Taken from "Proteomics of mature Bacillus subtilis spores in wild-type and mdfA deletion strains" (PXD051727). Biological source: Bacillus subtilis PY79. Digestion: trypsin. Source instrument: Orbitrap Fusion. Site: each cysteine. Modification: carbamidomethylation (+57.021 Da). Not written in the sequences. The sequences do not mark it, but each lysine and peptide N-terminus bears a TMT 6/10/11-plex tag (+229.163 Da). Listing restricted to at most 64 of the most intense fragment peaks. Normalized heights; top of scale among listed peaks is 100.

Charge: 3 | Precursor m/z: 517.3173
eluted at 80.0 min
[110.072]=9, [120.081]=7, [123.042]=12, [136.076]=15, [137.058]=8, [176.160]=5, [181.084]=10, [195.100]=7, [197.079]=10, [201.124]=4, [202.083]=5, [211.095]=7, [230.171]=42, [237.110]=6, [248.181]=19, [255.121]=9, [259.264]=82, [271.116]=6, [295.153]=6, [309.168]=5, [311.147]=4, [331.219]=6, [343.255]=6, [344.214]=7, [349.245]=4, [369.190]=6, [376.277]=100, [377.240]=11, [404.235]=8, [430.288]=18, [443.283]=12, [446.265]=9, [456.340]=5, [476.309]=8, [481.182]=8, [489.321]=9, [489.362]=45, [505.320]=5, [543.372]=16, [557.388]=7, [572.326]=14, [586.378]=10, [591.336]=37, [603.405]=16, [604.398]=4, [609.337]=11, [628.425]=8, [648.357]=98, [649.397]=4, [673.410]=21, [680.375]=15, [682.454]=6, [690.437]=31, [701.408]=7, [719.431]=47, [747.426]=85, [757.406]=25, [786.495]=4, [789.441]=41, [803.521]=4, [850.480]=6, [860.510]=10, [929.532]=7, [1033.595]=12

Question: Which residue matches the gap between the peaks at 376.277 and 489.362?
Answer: For a gap of 113.085, the match is leucine or isoleucine (L/I), with residue mass 113.084.

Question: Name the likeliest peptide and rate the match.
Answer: FVN[Deamidated]GVLSNIK 99%

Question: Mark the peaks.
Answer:
120.08: imm(F)
201.12: int(LS)
202.08: int(SN)
230.17: tag ion
349.25: a1
376.28: y1
377.24: b1
443.28: y6-NH3++
476.31: b2
489.36: y2
586.38: y3-NH3
591.34: b3
603.41: y3
648.36: b4
673.41: y4-NH3
690.44: y4
719.43: a5
747.43: b5
786.50: y5-NH3
803.52: y5
860.51: b6
929.53: b7-H2O